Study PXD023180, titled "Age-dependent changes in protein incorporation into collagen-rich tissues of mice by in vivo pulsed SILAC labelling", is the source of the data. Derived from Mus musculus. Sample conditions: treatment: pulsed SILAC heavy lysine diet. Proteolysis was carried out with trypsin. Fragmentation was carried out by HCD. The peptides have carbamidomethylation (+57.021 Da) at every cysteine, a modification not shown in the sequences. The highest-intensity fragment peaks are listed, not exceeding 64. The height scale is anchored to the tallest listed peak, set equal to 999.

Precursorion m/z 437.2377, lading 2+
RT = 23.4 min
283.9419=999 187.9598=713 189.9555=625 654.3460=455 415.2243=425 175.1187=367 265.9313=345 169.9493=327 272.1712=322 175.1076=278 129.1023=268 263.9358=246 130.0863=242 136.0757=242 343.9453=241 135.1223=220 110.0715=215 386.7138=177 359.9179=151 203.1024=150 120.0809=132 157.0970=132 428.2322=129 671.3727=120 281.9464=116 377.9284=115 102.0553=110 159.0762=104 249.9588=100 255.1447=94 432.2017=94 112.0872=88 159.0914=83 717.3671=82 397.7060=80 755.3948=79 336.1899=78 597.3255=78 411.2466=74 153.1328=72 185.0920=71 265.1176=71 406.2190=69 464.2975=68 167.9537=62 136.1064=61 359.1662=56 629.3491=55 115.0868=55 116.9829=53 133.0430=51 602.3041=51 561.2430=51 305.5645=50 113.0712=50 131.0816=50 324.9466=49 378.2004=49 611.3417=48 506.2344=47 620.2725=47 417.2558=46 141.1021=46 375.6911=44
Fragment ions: y1 +R (175.12); y2 +P (272.17); y5 +GWR (671.37); y5^2 (336.19); y6^2 +T (386.71); b2 +TT (203.10); b5 +GWR (602.30); y2-NH3 (255.14); y3-NH3 (411.25); y4-NH3 (597.33); y5-NH3 (654.35); y6-NH3 (755.39); y6-NH3^2 (378.20); b2-H2O (185.09); a2 (175.11); p-H2O^2 (428.23); R-NH3 immonium (112.09); W immonium (159.09)
Candidates, best first:
1. TTGWRPR, fairly high
PTMs: none
Chemical formula: C38H60N14O10
Matched intensity: 27%
Bond coverage: 4 of 6
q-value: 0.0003
Source protein: EMILIN-3 (Emilin3, P59900)
Residues: 42-48